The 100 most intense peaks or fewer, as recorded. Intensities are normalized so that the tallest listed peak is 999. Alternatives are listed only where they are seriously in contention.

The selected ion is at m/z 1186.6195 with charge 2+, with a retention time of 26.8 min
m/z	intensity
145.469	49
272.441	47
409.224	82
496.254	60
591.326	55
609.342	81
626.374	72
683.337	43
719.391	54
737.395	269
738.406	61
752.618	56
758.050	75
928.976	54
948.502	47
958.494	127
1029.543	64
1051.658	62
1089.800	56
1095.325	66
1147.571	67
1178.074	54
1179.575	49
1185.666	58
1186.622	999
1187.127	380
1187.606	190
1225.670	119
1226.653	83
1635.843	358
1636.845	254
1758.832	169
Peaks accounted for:
y_9	958.494
y_10 +A	1029.543
y_12 +PV	1225.670
y_17	1635.843
b_4	409.224
b_5 +S	496.254
b_6 +L	609.342
b_7 +Q	737.395
b_10 +PGG	948.502
b_12 +QA	1147.571
b_6-H2O	591.326
b_7-H2O	719.391
b_13-H2O	1226.653
p++	1186.622
p++ M+1	1187.127
y_17 M+1	1636.845
Possible peptides:
- ISHASLQPGGQAPVAPSAINAETR (0.90)
Modified residues: none | Chemical formula: C101H166N32O34 | Monoisotopic mass: 2371.2244 Da | Mass error: +0.0 ppm | Matched intensity: 73% | Bond coverage: 8 of 23 | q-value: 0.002 | Order not shown by the fragments: I1-A4, P8-G10, Q11-A12, P13-V14, P16-R24

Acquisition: The proteins underwent trypsin digestion. These are HCD spectra acquired on LTQ Orbitrap Elite.